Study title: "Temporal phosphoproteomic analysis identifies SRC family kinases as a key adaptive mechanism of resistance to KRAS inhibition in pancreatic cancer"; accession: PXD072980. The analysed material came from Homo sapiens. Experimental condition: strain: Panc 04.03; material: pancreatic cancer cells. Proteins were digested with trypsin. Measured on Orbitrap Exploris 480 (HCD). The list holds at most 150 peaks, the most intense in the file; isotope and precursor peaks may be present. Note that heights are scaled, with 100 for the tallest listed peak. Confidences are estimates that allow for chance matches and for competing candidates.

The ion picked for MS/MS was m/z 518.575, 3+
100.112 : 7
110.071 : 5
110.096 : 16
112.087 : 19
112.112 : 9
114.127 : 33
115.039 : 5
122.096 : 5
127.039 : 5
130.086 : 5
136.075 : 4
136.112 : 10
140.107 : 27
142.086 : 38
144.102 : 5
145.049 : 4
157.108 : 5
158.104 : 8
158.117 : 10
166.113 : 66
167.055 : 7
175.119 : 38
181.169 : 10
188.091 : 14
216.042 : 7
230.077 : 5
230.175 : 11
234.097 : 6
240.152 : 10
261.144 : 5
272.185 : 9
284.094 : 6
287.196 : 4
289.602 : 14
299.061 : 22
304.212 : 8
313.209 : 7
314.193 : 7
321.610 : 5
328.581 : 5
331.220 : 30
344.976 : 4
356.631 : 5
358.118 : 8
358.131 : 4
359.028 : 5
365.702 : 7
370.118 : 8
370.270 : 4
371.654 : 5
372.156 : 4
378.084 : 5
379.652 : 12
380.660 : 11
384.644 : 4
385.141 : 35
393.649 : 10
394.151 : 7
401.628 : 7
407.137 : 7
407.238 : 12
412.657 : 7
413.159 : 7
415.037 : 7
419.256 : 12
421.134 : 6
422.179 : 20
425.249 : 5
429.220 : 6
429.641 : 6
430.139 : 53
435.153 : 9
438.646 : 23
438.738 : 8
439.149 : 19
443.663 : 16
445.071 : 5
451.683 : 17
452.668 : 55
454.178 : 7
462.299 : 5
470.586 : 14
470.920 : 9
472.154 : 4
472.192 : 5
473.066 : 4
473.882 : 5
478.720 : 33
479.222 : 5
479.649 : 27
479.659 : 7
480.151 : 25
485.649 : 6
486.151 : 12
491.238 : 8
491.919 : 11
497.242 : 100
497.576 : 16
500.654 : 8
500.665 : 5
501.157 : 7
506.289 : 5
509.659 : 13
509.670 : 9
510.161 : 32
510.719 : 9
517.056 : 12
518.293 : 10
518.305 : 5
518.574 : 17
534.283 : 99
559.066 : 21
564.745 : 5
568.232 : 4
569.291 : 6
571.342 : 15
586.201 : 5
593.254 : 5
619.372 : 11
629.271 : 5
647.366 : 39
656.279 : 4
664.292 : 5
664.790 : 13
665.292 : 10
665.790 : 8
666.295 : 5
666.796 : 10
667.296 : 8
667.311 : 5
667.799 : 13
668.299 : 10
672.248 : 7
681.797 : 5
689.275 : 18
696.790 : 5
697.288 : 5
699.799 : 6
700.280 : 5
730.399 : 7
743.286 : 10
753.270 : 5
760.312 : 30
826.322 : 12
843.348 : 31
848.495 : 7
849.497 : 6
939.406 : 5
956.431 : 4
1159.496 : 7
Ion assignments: 497.242 is p-CH4SO+++; 534.283 is b3; 166.113 is y2++; 647.366 is b4; 175.119 is y1; 478.720 is y7-CH4SO++; 843.348 is y6-CH4SO; 331.220 is y2; 760.312 is y5; 422.179 is y6-CH4SO++; 112.087 is immonium R-NH3; 689.275 is y4; 518.574 is p+++; 497.576 is p-CH4SO+++ 13C; 419.256 is b2; 619.372 is a4; 743.286 is y5-NH3; 510.719 is y7++; 216.042 is immonium Y(ph); 314.193 is y2-NH3; 730.399 is b5-CH4SO; 1159.496 is b8-CH4SO; 454.178 is y6++; 672.248 is y4-NH3; 313.209 is y2-H2O; 429.220 is y3-NH3; 371.654 is y5-H2O++; 479.222 is y7-CH4SO++ 13C; 586.201 is int(AY[+79.9663]DR); 157.108 is y1-H2O; 506.289 is a3; 136.075 is immonium Y; 956.431 is y7-CH4SO; 372.156 is y5-H2O++ 13C; 568.232 is y8++
Leading candidate: [+304.2071]-GGDLM[+15.9949]AY[+79.9663]DRR (confident, 99%)
Modifications: a TMTpro tag on the N-terminus, oxidation on M5 and phosphorylation on Y7; Intensity explained: 37%; From protein: Heterogeneous nuclear ribonucleoprotein K (HNRNPK, P61978); Position in protein: 317-326; Species: Homo sapiens; Order taken from the database: G1-G2, Y7-D8